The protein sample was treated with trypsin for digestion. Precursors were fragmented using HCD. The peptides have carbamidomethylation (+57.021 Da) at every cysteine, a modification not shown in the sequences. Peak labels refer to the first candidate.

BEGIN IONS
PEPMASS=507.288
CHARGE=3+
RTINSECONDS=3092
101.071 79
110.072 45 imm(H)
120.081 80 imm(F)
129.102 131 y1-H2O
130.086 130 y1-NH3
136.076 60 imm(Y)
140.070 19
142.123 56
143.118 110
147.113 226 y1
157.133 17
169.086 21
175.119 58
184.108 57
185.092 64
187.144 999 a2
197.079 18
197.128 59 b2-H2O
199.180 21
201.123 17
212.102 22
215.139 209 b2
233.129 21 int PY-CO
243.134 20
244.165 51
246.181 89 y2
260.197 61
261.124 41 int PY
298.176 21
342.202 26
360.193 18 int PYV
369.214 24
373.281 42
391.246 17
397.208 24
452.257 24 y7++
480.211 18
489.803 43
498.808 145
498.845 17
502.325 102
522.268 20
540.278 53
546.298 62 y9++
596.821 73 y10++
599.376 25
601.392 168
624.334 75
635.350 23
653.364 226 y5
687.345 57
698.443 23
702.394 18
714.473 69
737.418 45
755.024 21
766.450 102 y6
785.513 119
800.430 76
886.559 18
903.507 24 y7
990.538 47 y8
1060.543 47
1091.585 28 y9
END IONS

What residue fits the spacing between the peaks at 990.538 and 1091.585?
Delta = 101.047; match: threonine (T) (residue mass 101.048).

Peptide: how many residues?
Residues: 13.

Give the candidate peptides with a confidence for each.
TILTTSHLFPYVK, 99%

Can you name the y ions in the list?
y1, y2, y5, y6, y7, y8, y9 and y10.

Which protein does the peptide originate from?
Dedicator of cytokinesis protein 10 (DOCK10, Q96BY6, Homo sapiens), residues 2001 to 2013.